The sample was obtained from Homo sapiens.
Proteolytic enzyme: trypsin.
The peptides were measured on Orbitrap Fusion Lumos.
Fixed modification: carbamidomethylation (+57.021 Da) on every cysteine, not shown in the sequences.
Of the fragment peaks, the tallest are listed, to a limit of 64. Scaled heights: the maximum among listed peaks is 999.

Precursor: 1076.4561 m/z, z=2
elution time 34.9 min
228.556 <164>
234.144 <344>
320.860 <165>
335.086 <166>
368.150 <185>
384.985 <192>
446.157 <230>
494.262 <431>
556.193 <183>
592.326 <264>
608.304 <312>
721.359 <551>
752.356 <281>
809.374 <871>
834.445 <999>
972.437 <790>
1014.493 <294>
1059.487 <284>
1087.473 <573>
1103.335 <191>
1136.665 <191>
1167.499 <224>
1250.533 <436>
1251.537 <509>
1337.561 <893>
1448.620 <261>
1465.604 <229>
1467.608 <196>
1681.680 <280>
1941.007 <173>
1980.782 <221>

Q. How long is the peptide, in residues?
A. 20 residues long.

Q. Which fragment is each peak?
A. y2 (234.144); y4 (494.262); y6 (608.304); y8 (752.356); y9 (809.374); y10 (972.437); y11 (1087.473); y12 (1250.533); y12 isotope (1251.537); y13 (1337.561); y14-NH3 (1448.620); y14 (1465.604)

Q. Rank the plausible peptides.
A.
- IDDQSQQSYDYGGSGGPYSK, probability 0.99

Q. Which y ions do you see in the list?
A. y2, y4, y6, y8, y9, y10, y11, y12, y13 and y14.